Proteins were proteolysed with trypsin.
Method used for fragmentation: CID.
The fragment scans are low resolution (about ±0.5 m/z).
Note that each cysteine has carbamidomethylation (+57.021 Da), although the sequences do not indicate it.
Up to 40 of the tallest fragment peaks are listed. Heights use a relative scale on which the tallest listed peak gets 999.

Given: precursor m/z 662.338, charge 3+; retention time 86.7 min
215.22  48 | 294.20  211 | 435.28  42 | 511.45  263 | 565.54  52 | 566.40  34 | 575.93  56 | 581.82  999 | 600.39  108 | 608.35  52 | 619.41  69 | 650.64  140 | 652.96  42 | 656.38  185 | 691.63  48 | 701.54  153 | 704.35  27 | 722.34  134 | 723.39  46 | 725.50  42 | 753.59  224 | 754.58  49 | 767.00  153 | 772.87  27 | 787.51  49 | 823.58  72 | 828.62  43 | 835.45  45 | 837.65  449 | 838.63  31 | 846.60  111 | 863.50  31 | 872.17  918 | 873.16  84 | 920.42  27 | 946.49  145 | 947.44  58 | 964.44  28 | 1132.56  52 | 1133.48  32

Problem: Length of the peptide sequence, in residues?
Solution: 16 residues in total.

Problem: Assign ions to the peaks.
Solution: 294.20 -> y2 +FK, 608.35 -> y5 +GKE, 722.34 -> y6 +N, 835.45 -> y7 +L, 511.45 -> y8++ +W, 701.54 -> y11++ +HQD, 767.00 -> y12++ +M, 823.58 -> y13++ +I, 872.17 -> y14++ +P, 581.82 -> y14+++, 964.44 -> b8, 846.60 -> b14++, 435.28 -> b4-H2O, 946.49 -> b8-H2O, 1132.56 -> b9-H2O, 772.87 -> b13-H2O++, 837.65 -> b14-H2O++, 215.22 -> a2, 656.38 -> p-H2O+++, 723.39 -> y6 isotope

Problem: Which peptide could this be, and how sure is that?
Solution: ELPIMHQDWLNGKEFK, 0.99

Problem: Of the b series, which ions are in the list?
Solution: b8 and b14.

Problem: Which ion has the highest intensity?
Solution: That's y14+++ at m/z 581.82, in other words the last 14 residues (PIMHQDWLNGKEFK), charge 3+.

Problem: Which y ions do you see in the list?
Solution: y2, y5, y6, y7, y8, y11, y12, y13 and y14.